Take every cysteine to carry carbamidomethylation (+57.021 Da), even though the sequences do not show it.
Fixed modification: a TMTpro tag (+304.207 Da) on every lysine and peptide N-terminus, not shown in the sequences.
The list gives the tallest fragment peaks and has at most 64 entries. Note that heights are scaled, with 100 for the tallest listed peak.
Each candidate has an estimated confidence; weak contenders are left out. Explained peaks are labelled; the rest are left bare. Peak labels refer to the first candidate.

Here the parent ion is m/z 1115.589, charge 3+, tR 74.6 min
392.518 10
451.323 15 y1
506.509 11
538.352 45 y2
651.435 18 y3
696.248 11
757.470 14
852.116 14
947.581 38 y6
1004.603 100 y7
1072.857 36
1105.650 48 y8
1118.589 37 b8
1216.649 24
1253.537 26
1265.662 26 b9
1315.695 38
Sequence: QGAACNVLFVNSVDMESLTGPQAISK
Probability: 90%
Calculated monoisotopic mass: 3343.7401 Da; Explained intensity: 64%; Cleavages seen: 8 of 25; Protein's organism: Homo sapiens; Precursor neutral mass: 3343.745 Da

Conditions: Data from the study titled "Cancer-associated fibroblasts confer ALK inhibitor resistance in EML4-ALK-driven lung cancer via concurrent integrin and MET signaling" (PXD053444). Sampled organism(s): Homo sapiens. Sample conditions: run type: fraction series; extract: whole proteome (no phospho-enrichment); tmt channels: vehicle (DMSO) or ALK inhibitor (AL1), monoculture or coculture with fibroblasts, 4 replicates each; fraction: 18. Proteolytic enzyme: trypsin. The peptides were measured on Q Exactive.